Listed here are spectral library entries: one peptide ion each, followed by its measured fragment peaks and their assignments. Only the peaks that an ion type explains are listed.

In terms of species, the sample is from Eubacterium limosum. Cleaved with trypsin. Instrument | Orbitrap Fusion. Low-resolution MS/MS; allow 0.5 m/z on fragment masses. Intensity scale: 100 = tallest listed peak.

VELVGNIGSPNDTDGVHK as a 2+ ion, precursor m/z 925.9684
440.16[12] y4
595.18[11] b6-NH3
656.25[19] y6
657.24[5] y6 iso1
706.05[18] y14(2+)
708.36[15] b7-NH3
725.37[12] b7
755.43[14] y15(2+)
812.09[28] y16(2+)
867.28[6] y8-H2O
869.49[7] b9
876.62[10] y17(2+)
917.14[40] parent-H2O(2+)
982.47[50] y9
983.43[16] y9 iso1
1069.44[22] y10
1070.45[6] y10 iso1
1108.46[7] y11-H2O
1126.41[100] y11
1127.40[30] y11 iso1
1195.59[8] b12
1239.60[9] y12
1336.58[7] y13-NH3
1353.52[8] y13
1410.59[27] y14
Certainty: secure